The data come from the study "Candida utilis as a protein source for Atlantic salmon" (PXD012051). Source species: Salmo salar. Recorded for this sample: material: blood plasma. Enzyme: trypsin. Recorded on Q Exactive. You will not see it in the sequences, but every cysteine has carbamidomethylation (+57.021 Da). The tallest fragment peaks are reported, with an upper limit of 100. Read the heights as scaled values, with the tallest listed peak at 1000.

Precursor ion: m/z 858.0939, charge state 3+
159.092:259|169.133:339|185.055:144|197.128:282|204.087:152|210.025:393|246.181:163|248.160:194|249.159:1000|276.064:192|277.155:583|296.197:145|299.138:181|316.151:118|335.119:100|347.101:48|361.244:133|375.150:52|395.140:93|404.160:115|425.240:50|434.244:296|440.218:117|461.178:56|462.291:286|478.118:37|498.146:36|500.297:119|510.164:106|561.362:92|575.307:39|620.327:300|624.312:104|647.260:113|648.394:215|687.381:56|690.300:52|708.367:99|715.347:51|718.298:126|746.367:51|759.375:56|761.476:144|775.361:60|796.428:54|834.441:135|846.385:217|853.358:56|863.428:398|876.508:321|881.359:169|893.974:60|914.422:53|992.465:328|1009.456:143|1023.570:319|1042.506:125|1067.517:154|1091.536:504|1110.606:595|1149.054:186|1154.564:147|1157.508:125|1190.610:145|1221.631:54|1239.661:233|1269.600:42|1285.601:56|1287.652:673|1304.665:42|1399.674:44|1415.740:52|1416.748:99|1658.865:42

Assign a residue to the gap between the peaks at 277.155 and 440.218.
The distance between the peaks is 163.063, which fits the residue mass of tyrosine (Y), 163.063.

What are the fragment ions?
imm. W (159.092); int(PV-CO) (169.133); int(PV) (197.128); y2 (246.181); a2 (249.159); int(CD) (276.064); b2 (277.155); int(PVV) (296.197); int(ACD) (347.101); int(WGM) (375.150); int(YAC) (395.140); int(CDK) (404.160); int(PVVE) (425.240); y4 (434.244); b3 (440.218); int(CDKG) (461.178); int(KGWK) (500.297); int(YACD) (510.164); y5 (620.327); y12++ (708.367); y7-NH3 (846.385); y7 (863.428); y15++ (893.974); b7 (914.422); y8 (992.465); y9 (1091.536); b9 (1157.508); y10 (1190.610); b10 (1285.601); y11 (1287.652); y12 (1415.740); y14 (1658.865)

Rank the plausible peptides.
LYYACDKGWKPVVEGWWGMVK
Match confidence: 90%
Looks chimeric with: DSDCESFDLSVTLTK/2 at m/z 858.89, with y2 (248.160); y3 (361.244); y4 (462.291); y5 (561.362); y6 (648.394); y7 (761.476); y8 (876.508); y9 (1023.570); y10 (1110.606); y12 (1399.674)